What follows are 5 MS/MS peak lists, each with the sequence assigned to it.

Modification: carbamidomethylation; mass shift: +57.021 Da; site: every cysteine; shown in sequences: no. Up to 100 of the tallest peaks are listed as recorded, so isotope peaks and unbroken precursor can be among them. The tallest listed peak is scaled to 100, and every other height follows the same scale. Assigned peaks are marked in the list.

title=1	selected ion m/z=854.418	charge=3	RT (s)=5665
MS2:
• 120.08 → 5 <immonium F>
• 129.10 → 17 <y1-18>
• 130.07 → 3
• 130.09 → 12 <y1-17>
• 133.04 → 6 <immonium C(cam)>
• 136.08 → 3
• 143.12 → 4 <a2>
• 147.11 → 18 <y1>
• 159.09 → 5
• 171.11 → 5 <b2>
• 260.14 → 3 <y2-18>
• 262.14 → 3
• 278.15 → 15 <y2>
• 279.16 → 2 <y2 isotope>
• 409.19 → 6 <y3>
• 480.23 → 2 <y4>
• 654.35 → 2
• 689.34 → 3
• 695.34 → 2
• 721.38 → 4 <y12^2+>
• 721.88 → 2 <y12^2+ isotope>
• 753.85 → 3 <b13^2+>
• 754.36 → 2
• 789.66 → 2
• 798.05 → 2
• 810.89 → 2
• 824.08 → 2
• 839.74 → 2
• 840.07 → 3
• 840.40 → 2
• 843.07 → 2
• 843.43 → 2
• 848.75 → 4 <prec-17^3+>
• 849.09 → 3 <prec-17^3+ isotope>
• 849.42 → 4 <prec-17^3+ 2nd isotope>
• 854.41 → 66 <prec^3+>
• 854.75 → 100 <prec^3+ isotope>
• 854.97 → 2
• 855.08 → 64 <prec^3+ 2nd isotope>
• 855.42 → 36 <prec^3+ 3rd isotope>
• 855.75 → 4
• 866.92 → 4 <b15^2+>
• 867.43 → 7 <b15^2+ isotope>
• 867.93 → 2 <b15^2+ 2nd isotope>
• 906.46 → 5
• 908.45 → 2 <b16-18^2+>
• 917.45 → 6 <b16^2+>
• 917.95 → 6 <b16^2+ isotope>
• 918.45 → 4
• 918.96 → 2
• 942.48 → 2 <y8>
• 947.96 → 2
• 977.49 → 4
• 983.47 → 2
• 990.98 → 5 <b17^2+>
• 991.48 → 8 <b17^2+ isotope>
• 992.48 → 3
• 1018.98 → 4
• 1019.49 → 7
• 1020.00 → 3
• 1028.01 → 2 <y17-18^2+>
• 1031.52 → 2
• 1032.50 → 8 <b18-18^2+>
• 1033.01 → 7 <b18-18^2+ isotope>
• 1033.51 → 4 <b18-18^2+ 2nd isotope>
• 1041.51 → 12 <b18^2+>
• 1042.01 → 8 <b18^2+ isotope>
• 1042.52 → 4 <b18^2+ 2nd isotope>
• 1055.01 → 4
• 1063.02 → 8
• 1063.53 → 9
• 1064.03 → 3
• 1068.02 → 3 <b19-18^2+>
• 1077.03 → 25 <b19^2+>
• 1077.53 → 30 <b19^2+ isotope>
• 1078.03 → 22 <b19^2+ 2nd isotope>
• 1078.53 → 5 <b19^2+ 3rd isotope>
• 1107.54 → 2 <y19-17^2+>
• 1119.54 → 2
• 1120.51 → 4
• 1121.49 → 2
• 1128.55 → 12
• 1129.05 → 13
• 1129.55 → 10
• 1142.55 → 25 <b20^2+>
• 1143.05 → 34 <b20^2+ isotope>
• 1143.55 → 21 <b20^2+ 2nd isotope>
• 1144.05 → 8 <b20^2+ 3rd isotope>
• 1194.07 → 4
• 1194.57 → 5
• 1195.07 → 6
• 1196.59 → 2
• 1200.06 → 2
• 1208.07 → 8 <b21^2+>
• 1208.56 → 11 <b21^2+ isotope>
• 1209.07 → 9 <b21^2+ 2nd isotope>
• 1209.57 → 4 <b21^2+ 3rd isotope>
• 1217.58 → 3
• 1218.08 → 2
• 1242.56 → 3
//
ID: GLCTGCSRLDRTEIITFTAMMK (0.99)
Matched intensity: 79%

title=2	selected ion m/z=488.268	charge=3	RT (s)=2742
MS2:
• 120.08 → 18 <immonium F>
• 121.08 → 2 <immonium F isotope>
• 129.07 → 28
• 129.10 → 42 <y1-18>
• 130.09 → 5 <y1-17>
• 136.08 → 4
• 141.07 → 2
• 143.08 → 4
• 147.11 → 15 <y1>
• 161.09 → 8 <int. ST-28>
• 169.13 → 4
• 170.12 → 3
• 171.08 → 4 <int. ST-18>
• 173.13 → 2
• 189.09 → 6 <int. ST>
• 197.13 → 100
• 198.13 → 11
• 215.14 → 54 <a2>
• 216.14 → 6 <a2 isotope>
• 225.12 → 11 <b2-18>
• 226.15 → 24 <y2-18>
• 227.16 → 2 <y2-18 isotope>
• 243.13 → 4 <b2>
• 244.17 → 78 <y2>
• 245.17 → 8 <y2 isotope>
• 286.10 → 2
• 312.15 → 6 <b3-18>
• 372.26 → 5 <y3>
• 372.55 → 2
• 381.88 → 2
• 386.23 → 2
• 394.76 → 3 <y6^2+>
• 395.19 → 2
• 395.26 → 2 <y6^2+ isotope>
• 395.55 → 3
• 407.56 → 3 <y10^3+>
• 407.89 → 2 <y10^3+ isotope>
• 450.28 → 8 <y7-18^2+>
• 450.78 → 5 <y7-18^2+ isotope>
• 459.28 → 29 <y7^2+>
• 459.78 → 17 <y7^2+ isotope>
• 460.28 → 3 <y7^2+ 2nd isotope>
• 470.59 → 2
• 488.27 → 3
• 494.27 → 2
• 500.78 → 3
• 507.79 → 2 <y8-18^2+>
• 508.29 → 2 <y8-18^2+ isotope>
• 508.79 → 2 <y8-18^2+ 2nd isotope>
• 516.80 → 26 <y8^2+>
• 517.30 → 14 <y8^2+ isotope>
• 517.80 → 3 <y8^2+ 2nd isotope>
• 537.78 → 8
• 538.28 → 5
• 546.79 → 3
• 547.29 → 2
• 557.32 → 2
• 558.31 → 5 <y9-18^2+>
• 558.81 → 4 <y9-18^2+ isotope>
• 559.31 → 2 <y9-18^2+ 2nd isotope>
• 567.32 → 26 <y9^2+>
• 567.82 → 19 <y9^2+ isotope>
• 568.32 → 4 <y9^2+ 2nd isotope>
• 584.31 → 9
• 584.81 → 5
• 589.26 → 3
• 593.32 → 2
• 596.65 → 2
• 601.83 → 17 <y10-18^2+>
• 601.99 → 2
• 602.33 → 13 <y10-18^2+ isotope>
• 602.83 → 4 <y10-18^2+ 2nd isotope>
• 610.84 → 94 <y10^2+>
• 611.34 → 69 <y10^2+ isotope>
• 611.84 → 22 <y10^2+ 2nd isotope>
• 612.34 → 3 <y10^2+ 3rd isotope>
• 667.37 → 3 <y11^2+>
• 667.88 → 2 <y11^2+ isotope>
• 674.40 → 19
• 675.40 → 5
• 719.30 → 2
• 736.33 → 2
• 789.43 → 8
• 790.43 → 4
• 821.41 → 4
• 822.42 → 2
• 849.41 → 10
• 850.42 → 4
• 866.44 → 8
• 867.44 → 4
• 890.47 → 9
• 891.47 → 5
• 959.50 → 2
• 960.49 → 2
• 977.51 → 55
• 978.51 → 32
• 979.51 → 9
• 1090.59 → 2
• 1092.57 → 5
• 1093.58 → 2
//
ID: EISTDERFLKPK (0.99)
Matched intensity: 63%

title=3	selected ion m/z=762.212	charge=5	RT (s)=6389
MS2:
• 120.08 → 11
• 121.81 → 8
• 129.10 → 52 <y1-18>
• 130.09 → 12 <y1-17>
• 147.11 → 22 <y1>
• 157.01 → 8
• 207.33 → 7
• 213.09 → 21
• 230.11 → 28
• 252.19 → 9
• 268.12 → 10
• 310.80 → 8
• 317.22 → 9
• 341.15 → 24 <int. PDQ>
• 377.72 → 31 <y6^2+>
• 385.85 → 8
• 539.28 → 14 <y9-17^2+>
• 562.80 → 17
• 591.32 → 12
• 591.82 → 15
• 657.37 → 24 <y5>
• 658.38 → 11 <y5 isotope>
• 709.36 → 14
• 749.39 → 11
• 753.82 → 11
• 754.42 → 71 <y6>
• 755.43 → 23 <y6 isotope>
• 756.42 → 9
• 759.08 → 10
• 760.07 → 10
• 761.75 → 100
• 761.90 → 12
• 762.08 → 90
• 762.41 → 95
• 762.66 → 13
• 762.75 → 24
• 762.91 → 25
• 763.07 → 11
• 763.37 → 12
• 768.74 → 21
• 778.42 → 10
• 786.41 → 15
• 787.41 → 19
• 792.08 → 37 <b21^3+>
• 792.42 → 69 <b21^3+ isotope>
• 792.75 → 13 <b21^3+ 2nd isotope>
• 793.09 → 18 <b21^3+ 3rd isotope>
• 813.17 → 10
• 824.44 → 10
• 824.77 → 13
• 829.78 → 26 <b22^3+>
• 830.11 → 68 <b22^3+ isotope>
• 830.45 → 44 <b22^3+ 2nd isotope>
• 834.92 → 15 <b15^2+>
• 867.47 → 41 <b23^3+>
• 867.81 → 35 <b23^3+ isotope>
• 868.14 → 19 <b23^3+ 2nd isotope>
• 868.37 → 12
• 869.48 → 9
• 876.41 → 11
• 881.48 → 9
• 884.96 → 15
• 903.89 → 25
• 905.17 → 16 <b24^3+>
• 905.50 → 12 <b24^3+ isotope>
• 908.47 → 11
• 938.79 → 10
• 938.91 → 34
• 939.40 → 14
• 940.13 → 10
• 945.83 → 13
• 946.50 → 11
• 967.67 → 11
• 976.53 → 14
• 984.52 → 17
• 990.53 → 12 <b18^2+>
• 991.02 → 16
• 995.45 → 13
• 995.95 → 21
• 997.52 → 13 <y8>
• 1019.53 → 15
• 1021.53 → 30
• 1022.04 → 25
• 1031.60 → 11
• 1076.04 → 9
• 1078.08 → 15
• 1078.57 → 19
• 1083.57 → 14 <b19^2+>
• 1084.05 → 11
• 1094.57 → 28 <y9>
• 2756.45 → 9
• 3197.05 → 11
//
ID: KPPPYLRNLSSDDANVLVWHALLLPDQPPYHLK (0.90)
Matched intensity: 40%

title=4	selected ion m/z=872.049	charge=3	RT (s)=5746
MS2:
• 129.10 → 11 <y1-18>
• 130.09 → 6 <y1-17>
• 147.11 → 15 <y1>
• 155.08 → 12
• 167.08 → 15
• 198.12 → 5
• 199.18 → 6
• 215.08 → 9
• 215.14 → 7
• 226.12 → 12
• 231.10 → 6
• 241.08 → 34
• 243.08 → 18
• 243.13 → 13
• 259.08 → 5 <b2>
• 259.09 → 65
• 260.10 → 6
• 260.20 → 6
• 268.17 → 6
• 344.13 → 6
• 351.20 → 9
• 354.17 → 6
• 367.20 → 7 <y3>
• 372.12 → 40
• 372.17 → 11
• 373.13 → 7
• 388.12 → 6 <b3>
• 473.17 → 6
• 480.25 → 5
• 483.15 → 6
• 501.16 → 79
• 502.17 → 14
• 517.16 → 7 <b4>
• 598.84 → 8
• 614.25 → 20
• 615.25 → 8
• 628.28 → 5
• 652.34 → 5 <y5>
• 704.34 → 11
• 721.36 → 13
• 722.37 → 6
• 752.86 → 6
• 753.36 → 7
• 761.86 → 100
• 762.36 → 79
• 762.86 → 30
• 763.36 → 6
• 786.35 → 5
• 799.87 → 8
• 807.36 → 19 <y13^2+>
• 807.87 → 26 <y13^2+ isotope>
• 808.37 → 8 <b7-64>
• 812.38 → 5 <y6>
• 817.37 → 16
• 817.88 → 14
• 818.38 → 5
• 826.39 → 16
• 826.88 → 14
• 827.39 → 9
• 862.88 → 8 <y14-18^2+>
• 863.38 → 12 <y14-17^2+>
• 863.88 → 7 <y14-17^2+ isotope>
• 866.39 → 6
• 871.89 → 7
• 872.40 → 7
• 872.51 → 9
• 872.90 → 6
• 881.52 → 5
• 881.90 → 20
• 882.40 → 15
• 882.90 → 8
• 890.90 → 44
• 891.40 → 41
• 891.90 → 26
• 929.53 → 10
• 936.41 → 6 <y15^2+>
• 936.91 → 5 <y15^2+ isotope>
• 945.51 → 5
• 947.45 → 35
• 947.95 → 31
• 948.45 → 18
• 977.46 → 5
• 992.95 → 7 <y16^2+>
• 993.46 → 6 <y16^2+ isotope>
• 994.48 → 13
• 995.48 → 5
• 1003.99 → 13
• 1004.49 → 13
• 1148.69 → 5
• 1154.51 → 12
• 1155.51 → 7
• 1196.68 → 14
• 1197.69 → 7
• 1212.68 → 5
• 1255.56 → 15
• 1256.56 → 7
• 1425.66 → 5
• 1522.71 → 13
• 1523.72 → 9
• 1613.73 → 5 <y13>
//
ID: (pyro)-QM(ox)EELIEEPGLTCCICREGYK (0.90)
Matched intensity: 13%

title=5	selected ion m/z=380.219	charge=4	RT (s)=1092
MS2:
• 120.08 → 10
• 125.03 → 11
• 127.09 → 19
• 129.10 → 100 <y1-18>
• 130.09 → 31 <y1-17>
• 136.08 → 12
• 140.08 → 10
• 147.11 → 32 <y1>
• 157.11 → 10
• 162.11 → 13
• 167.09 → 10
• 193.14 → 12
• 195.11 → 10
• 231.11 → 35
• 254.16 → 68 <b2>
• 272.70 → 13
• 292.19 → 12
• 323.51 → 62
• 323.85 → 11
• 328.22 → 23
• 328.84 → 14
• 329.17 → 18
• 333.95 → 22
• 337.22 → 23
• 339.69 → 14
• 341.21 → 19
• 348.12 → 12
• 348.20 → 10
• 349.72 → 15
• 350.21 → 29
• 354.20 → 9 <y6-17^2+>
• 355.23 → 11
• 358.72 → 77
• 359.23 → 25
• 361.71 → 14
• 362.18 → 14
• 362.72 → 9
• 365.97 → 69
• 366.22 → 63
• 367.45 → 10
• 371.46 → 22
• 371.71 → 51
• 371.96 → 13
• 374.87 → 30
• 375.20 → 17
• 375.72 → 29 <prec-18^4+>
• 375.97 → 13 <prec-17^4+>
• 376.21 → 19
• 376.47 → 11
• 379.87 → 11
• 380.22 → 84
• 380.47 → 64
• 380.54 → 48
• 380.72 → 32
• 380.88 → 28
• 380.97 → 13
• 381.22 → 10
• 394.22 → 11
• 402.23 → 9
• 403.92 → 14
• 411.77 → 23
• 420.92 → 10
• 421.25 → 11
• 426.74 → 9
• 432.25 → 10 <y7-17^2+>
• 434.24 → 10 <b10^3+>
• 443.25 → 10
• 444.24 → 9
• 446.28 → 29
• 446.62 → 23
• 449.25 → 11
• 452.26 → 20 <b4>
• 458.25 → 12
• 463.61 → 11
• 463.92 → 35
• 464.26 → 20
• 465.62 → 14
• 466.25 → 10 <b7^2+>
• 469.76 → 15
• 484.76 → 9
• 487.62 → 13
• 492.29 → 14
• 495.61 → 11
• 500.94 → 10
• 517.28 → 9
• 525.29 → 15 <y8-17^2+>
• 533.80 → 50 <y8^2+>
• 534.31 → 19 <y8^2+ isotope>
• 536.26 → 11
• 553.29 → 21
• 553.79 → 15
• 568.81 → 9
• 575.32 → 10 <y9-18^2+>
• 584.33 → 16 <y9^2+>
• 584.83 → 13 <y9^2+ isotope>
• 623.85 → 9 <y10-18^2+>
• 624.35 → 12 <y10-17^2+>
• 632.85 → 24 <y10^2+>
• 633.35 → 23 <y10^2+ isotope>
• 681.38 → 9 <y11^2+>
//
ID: RPPTWRHNVRAK (0.99)
Matched intensity: 25%

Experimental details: Protease used: trypsin. Peptides were fragmented with HCD and the spectra were recorded on Orbitrap Exploris 480.